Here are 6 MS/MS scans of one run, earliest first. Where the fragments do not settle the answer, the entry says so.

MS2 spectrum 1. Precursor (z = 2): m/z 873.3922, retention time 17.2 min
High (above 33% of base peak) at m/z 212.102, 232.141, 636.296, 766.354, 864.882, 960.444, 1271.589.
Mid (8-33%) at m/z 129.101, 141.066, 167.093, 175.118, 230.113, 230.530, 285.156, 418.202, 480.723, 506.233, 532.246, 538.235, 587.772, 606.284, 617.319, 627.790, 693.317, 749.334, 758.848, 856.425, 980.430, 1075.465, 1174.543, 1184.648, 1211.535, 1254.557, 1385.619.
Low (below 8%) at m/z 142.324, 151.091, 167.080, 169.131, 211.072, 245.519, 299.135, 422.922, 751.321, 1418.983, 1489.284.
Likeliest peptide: GTAMNPVDH[Carbamidomethyl]PHGGGEGR 75%
Fragment matches: y1 175.118; y2 232.141; y4 418.202; y6 532.246; y8 766.354; y9 960.444; y9²⁺ 480.723; y10 1075.465; y10²⁺ 538.235; y11 1174.543; y11²⁺ 587.772; y12 1271.589; y12²⁺ 636.296; y14²⁺ 758.848; b3 230.113; b9 980.430; b14 1385.619; b14²⁺ 693.317; y8-NH3 749.334; y12-NH3 1254.557; y12-NH3²⁺ 627.790; b2-H2O 141.066; b3-H2O 212.102; prec-NH3²⁺ 864.882; internal PVDH[Carbamidomethyl] 506.233

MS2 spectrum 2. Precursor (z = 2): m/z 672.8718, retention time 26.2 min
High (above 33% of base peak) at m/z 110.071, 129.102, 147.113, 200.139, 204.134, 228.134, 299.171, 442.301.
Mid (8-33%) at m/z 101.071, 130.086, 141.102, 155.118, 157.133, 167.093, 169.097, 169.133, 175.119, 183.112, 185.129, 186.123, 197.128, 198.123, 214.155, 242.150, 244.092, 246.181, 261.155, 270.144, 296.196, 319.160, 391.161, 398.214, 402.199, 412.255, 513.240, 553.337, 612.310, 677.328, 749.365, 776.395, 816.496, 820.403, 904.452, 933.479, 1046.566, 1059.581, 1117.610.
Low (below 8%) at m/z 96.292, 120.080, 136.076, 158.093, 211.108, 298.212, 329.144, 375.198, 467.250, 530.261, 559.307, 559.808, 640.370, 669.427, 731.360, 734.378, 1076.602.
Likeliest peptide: NIAIIAHVDH[Carbamidomethyl]GK 75%
Fragment matches: y1 147.113; y2 204.134; y3 398.214; y4 513.240; y5 612.310; y6 749.365; y7 820.403; y8 933.479; y8²⁺ 467.250; y9 1046.566; y10 1117.610; y10²⁺ 559.307; b2 228.134; b3 299.171; b4 412.255; y1-H2O 129.102; y1-NH3 130.086; y2-H2O 186.123; y6-H2O 731.360; b2-NH3 211.108; a2 200.139; internal IA-CO 157.133; internal IA 185.129; internal IAI 298.212; H immonium 110.071; y10²⁺ iso1 559.808

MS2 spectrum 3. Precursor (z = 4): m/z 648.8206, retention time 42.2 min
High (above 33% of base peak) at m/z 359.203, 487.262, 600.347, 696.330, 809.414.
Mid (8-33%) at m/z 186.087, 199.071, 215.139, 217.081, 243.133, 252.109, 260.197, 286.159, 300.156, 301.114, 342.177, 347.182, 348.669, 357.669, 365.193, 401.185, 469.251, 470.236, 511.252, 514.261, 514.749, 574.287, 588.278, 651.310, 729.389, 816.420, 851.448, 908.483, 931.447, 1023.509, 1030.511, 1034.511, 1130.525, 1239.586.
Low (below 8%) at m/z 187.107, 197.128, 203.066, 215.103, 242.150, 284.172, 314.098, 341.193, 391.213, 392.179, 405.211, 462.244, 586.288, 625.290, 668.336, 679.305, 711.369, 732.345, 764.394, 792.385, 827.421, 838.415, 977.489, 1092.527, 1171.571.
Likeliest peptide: HNLPHN[Deamidated]SLNFVFHGGSGSTAQEIK 98%
Mods: deamidation on N6
Fragment matches: y2 260.197; y10 977.489; y11 1034.511; y12 1171.571; y12²⁺ 586.288; b2 252.109; b3 365.193; b4 462.244; b5²⁺ 300.156; b6²⁺ 357.669; b7²⁺ 401.185; b9²⁺ 514.749; b10²⁺ 588.278; y5-NH3²⁺ 286.159; y13-NH3²⁺ 651.310; b3-H2O 347.182; b7-H2O²⁺ 392.179

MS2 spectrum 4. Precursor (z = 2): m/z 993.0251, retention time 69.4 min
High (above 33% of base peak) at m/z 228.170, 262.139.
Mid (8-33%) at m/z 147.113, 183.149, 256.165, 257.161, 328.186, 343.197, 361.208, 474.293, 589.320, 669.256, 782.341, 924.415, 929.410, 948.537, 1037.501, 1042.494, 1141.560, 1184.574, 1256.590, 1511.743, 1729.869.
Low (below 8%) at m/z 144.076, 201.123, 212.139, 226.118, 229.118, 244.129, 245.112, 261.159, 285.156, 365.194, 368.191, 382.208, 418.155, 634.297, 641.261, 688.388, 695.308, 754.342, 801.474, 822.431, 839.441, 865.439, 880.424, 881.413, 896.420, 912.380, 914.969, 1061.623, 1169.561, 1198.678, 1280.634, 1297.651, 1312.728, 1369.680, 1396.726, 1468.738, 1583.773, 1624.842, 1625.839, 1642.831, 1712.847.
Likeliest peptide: [Carbamidomethyl]-VVSGGTDNHLFLVDLVDK 85%
Mods: carbamidomethylation on the N-terminus
Fragment matches: y1 147.113; y2 262.139; y3 361.208; y4 474.293; y5 589.320; y6 688.388; y7 801.474; y8 948.537; y9 1061.623; y10 1198.678; y11 1312.728; y15 1642.831; y16 1729.869; y16²⁺ 865.439; y17²⁺ 914.969; b2 256.165; b3 343.197; b9 924.415; b10 1037.501; b11 1184.574; b12 1297.651; b13 1396.726; b14 1511.743; b15 1624.842; y2-H2O 244.129; y2-NH3 245.112; y16-NH3 1712.847; b4-H2O 382.208; b12-NH3 1280.634; a2 228.170; a9 896.420; internal DL-CO 201.123; internal DL 229.118; internal LF 261.159; internal LVD 328.186; internal NHL 365.194; b15 iso1 1625.839

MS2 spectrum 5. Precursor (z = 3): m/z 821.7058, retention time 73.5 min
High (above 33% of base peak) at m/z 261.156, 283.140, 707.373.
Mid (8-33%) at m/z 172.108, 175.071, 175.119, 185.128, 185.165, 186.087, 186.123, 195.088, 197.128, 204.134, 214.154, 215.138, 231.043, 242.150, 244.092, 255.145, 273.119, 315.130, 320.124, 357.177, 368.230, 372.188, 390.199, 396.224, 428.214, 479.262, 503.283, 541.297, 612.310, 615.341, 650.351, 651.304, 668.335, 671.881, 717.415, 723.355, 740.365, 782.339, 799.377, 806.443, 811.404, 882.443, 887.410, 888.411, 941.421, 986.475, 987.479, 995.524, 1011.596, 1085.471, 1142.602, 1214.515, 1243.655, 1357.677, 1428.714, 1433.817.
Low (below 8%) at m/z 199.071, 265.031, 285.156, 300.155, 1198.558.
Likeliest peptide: SSYPGQITGNMIC[Glutathione]VGFLEGGK 40%
Fragment matches: y2 204.134; y3 261.156; y4 390.199; y5 503.283; y6 650.351; y7 707.373; y8 806.443; y9 1214.515; b2 175.071; y2-H2O 186.123; y4-H2O 372.188; b3-H2O 320.124; internal EGG 244.092; internal TGN 273.119; internal PGQ 283.140; internal LEG 300.155; internal LEGG 357.177; internal PGQI 396.224

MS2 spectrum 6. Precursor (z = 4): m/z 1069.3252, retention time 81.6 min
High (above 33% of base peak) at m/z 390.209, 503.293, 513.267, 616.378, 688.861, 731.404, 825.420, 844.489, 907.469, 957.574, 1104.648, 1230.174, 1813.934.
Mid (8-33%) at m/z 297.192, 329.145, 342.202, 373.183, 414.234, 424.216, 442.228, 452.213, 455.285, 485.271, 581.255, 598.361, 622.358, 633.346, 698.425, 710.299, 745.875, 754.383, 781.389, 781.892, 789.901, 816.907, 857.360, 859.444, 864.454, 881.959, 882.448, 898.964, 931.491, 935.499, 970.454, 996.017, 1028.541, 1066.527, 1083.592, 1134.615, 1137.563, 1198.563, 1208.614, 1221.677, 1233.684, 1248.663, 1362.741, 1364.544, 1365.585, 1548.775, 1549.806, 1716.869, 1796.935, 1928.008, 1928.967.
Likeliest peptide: AAEGIAPKPLDANQMAALVELLKNPPAGEEEFLLDLLTNR via the M+2 peak 99%
Mods: none
Fragment matches: y3 390.209; y4 503.293; y5 616.378; y6 731.404; y7 844.489; y8 957.574; y9 1104.648; y10 1233.684; y13 1548.775; y15 1716.869; y16 1813.934; y16²⁺ 907.469; y18²⁺ 1028.541; b4 329.145; b5 442.228; b6 513.267; b12 1134.615; b13 1248.663; b14²⁺ 688.861; b15²⁺ 754.383; b16²⁺ 789.901; b17²⁺ 825.420; b18²⁺ 881.959; b19²⁺ 931.491; b20²⁺ 996.017; b24²⁺ 1230.174; y3-NH3 373.183; y5-H2O 598.361; y7-NH3²⁺ 414.234; y16-NH3²⁺ 898.964; b5-H2O 424.216; b15-NH3²⁺ 745.875; b16-NH3²⁺ 781.389; b17-NH3²⁺ 816.907; a6 485.271; internal APK 297.192; internal LVE 342.202; internal PPAGE 452.213; internal LVEL 455.285; internal PPAGEE 581.255; internal PKPLDA 622.358; b16-NH3²⁺ iso1 781.892

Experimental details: Sample origin: Escherichia coli. The protease used was trypsin. Mass spectrometer: Q Exactive. Fragmentation method: HCD.